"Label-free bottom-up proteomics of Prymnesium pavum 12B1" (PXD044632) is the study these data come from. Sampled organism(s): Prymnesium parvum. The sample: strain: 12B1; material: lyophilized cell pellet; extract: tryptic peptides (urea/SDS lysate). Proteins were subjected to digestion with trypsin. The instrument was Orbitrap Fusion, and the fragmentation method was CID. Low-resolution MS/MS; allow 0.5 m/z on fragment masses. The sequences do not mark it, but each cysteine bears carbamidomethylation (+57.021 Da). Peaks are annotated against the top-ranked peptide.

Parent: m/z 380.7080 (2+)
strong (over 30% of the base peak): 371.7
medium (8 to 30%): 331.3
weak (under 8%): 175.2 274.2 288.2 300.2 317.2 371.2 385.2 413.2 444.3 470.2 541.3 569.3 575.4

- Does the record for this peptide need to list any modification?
  The answer is no.

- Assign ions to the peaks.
  175.2 [y1]; 274.2 [y2]; 331.3 [y3]; 444.3 [y4]; 575.4 [y5]; 317.2 [b3]; 300.2 [b3-NH3]; 413.2 [b4-NH3]; 470.2 [b5-NH3]; 569.3 [b6-NH3]; 371.7 [parent-H2O++]

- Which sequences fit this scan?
  1. QGMLGVR: 99%

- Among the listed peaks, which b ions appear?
  b3.

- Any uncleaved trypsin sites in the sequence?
  No missed sites.

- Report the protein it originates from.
  40S ribosomal protein S3 (AB1Y20_010291, A0AB34K8H5), residues 179 to 185.

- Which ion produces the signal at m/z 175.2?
  Assignment for m/z 175.2: y1, i.e. the last residue (R), charge 1+.